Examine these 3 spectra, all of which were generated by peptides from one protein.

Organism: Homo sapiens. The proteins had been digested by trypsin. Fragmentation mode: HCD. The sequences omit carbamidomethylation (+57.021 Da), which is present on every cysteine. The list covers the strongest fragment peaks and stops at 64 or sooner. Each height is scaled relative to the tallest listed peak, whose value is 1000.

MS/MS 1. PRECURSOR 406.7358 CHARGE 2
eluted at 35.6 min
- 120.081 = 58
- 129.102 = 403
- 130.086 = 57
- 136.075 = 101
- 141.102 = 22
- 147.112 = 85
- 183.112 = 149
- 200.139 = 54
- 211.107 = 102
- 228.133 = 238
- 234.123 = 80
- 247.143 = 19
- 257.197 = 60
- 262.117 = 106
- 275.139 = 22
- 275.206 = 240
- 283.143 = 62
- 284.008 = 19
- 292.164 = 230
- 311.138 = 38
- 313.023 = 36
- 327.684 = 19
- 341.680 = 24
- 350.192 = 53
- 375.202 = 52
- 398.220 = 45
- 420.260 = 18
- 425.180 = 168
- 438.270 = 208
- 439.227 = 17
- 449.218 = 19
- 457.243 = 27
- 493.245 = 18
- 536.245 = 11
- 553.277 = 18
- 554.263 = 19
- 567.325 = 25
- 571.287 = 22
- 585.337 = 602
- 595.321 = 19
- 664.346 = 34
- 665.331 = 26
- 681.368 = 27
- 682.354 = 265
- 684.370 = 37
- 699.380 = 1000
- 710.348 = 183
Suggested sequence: INFYKK
Confidence: 99%
Marked peaks:
- 120.081: F immonium
- 129.102: y1-H2O
- 130.086: y1-NH3
- 136.075: Y immonium
- 147.112: y1
- 200.139: a2
- 211.107: b2-NH3
- 228.133: b2
- 234.123: internal NF-CO
- 257.197: y2-H2O
- 262.117: internal NF
- 275.206: y2
- 283.143: internal FY-CO
- 292.164: internal YK
- 311.138: internal FY
- 341.680: y5-NH3^2
- 350.192: y5^2
- 375.202: b3
- 398.220: parent-NH3^2
- 420.260: y3-H2O
- 425.180: internal NFY
- 438.270: y3
- 553.277: internal NFYK
- 567.325: y4-H2O
- 585.337: y4
- 682.354: y5-NH3
- 699.380: y5

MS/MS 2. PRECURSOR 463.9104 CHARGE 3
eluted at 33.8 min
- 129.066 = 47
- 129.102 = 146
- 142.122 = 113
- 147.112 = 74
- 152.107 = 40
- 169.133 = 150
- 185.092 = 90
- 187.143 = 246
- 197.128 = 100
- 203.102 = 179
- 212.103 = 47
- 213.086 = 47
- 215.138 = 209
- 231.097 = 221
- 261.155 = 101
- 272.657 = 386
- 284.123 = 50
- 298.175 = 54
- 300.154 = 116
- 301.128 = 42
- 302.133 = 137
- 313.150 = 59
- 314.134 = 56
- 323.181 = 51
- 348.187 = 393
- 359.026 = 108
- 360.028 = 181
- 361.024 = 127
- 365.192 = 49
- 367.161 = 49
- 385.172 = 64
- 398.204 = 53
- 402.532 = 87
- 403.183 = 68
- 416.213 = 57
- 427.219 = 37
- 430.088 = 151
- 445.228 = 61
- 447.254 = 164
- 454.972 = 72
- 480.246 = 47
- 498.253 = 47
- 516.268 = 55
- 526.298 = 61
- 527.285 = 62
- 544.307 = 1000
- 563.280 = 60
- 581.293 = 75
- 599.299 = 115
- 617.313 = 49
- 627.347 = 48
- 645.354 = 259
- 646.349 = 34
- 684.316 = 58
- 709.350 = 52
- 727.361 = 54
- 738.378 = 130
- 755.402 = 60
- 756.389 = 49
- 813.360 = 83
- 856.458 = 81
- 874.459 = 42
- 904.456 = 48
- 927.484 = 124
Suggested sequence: LTTEATQTPVSNK
Confidence: 99%
Marked peaks:
- 129.102: y1-H2O
- 147.112: y1
- 185.092: internal TT-H2O
- 187.143: a2
- 197.128: b2-H2O
- 203.102: internal TT
- 213.086: internal TE-H2O
- 215.138: b2
- 231.097: internal TE
- 261.155: y2
- 272.657: y5^2
- 284.123: internal TEA-H2O
- 298.175: b3-H2O
- 302.133: internal TEA
- 323.181: y6^2
- 348.187: y3
- 398.204: internal PVSN
- 403.183: internal TTEA
- 427.219: b4-H2O
- 445.228: b4
- 447.254: y4
- 498.253: b5-H2O
- 516.268: b5
- 526.298: y5-H2O
- 527.285: y5-NH3
- 544.307: y5
- 599.299: b6-H2O
- 617.313: b6
- 627.347: y6-H2O
- 645.354: y6
- 727.361: b7-H2O
- 755.402: y7-H2O
- 756.389: y7-NH3
- 874.459: y8
- 927.484: y9-H2O

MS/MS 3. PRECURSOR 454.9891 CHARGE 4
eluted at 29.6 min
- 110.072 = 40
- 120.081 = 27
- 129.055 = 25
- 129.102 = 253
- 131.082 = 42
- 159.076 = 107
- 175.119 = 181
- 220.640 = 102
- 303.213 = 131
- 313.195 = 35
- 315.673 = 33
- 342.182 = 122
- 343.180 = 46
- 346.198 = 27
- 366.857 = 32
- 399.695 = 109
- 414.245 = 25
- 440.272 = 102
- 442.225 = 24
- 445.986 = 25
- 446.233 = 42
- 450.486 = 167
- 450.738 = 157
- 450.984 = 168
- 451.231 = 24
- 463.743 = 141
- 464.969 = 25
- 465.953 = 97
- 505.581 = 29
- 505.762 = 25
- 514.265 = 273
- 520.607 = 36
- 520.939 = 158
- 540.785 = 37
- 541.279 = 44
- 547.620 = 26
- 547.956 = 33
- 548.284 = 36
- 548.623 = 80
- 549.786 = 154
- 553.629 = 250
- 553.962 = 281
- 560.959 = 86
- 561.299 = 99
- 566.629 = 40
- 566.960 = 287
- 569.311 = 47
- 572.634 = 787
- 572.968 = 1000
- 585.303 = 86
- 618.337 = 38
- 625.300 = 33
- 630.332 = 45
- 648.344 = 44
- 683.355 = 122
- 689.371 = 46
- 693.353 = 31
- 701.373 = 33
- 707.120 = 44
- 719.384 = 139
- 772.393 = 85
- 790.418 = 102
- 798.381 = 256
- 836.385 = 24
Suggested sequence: TGVRFSAATKDNEHKR
Confidence: 99%
Marked peaks:
- 110.072: H immonium
- 120.081: F immonium
- 131.082: a2
- 159.076: b2
- 175.119: y1
- 220.640: y3^2
- 303.213: y2
- 313.195: internal GVR
- 315.673: b6-H2O^2
- 342.182: y5^2
- 343.180: y8^3
- 366.857: y9^3
- 399.695: y6^2
- 414.245: b4
- 440.272: y3
- 446.233: b9^2
- 450.486: parent-H2O^4
- 450.738: parent-NH3^4
- 450.984: parent-NH3^4 M+1
- 451.231: parent-NH3^4 M+2
- 463.743: y7^2
- 505.581: b14^3
- 514.265: y8^2
- 520.607: y13^3
- 540.785: y9-H2O^2
- 541.279: y9-NH3^2
- 548.284: b15^3
- 549.786: y9^2
- 553.629: y14^3
- 553.962: y14^3 M+1
- 569.311: y4
- 572.634: y15^3
- 572.968: y15^3 M+1
- 585.303: y10^2
- 630.332: b6-H2O
- 648.344: b6
- 683.355: y5
- 693.353: y12-H2O^2
- 701.373: b7-H2O
- 719.384: b7
- 790.418: b8
- 798.381: y6

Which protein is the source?
Nucleolar and spindle-associated protein 1 (NUSAP1, Q9BXS6).

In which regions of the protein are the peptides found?
TGVRFSAATKDNEHKR (280-295), LTTEATQTPVSNK (342-354), INFYKK (396-401).

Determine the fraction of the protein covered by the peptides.
Sequence coverage is 8% (35 of 441 residues).